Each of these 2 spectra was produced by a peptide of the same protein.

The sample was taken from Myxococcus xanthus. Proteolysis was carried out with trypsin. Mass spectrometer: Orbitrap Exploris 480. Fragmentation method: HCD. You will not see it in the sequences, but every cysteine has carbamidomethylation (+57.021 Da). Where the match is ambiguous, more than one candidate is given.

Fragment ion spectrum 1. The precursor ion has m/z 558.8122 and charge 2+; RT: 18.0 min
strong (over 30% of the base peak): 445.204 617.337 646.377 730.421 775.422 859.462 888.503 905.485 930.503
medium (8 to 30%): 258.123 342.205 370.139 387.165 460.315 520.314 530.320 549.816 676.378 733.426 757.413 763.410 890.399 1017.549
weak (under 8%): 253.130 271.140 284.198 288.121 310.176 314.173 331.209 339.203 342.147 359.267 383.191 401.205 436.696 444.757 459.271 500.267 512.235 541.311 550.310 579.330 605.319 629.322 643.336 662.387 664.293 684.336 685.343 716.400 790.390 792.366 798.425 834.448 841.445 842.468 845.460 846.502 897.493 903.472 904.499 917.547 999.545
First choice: VELEGETIVK, probability 99%
Labelled peaks: 888.503 -> y8 | 775.422 -> y7 | 646.377 -> y6 | 1017.549 -> y9 | 460.315 -> y4 | 342.205 -> b3 | 757.413 -> y7-18 | 444.757 -> y8^2+ | 999.545 -> y9-18 | 401.205 -> int GETI | 359.267 -> y3 | 288.121 -> int GET | 500.267 -> y9-18^2+
Probable co-eluting peptide: WAEISAQVGR, charge 2, m/z 558.79; its peaks: 258.123 -> b2 | 331.209 -> y3 | 387.165 -> b3 | 459.271 -> y4 | 617.337 -> y6 | 730.421 -> y7 | 859.462 -> y8 | 930.503 -> y9

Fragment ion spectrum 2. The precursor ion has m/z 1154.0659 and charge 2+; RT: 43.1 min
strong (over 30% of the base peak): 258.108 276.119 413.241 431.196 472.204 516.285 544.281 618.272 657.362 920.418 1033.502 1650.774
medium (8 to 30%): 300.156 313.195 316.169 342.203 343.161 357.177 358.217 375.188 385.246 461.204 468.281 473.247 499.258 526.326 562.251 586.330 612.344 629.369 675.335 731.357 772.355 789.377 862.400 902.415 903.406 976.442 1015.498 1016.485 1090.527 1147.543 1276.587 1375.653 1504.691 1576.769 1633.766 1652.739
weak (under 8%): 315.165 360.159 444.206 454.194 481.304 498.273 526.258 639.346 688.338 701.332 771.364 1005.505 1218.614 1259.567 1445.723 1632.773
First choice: MLADLIPTFDTINMIGGEVEQ, probability 99%
Labelled peaks: 544.281 -> b5 | 258.108 -> y2-18 | 657.362 -> b6 | 1650.774 -> y15 | 431.196 -> b4 | 276.119 -> y2 | 618.272 -> y6 | 516.285 -> a5 | 413.241 -> int LADL | 629.369 -> a6 | 300.156 -> int LAD | 375.188 -> y3 | 731.357 -> y7 | 461.204 -> int PTFD | 343.161 -> int GGEV | 675.335 -> int PTFDTI | 976.442 -> y9 | 1633.766 -> y15-17 | 562.251 -> int PTFDT | 1576.769 -> b14 | 342.203 -> int DLI | 316.169 -> b3 | 862.400 -> y8 | 357.177 -> y3-18 | 444.206 -> int DTIN | 1218.614 -> b11 | 1632.773 -> y15-18 | 639.346 -> b6-18 | 1445.723 -> b13

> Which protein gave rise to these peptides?
NADH-quinone oxidoreductase subunit D (nuoD, Q1D8S7).

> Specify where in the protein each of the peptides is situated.
VELEGETIVK (51-60), MLADLIPTFDTINMIGGEVEQ (395-415).

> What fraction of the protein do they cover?
They cover 7% of the protein, 31 of its 415 residues.